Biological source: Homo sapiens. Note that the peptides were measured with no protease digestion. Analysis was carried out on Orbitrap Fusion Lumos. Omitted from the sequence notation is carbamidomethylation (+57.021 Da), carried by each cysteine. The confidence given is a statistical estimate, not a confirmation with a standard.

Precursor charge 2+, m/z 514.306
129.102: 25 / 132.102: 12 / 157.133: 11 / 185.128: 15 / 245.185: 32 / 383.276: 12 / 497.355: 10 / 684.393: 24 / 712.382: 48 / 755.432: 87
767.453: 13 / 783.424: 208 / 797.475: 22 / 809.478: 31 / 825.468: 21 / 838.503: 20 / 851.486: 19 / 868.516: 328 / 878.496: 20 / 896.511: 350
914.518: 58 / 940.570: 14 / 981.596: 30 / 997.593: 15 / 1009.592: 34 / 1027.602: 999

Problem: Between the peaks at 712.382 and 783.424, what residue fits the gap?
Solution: Peak-to-peak difference 71.042; matches alanine (A), residue mass 71.037.

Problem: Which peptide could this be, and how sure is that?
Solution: SPRKGWALL, probability 99%

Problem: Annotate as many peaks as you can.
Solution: y1 (132.102), y2 (245.185), a6 (684.393), b6 (712.382), a7 (755.432), b7 (783.424), a8 (868.516), b8-H2O (878.496), b8 (896.511), y8 (940.570), precursor (1027.602)

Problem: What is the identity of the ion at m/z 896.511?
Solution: m/z 896.511 is identified as b8, representing the first 8 residues (SPRKGWAL), charge 1+.

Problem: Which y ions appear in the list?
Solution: y1, y2 and y8.